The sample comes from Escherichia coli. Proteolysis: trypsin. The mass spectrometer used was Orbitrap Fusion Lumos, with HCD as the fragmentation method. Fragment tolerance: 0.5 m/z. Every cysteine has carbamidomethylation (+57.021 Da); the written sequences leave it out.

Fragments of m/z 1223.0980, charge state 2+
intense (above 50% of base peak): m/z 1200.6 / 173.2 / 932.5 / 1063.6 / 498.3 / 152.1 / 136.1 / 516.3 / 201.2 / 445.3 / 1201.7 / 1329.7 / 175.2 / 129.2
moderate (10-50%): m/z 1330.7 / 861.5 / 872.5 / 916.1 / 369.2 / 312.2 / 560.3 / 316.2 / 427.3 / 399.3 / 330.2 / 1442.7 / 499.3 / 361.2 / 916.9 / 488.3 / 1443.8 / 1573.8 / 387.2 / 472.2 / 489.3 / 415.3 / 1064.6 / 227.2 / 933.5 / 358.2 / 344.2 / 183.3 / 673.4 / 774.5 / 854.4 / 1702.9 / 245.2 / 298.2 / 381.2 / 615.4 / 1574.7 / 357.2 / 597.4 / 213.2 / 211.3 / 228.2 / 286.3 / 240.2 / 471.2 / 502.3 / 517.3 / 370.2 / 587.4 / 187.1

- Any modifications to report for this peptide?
  No, none to report.

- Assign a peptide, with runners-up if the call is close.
  * TVEDAVKEMLEHMASTLAQGER, probability 99%

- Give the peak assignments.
  y11 1200.6, a2 173.2, y9 932.5, y10 1063.6, b5-H2O 498.3, b5 516.3, b2 201.2, b4 445.3, y11 isotope 1201.7, y12 1329.7, y1 175.2, y12 isotope 1330.7, y8 861.5, b8 872.5, y16++ 916.1, b3-H2O 312.2, y5 560.3, b4-H2O 427.3, b3 330.2, y13 1442.7, y3 361.2, a5 488.3, y13 isotope 1443.8, y14 1573.8, y4-NH3 472.2, y4 489.3, y10 isotope 1064.6, y9 isotope 933.5, y3-NH3 344.2, b2-H2O 183.3, y6 673.4, y7 774.5, b8-H2O 854.4, y15 1702.9, b6 615.4, y14 isotope 1574.7, b6-H2O 597.4, y2-H2O 286.3, y4-H2O 471.2, b5 isotope 517.3, a6 587.4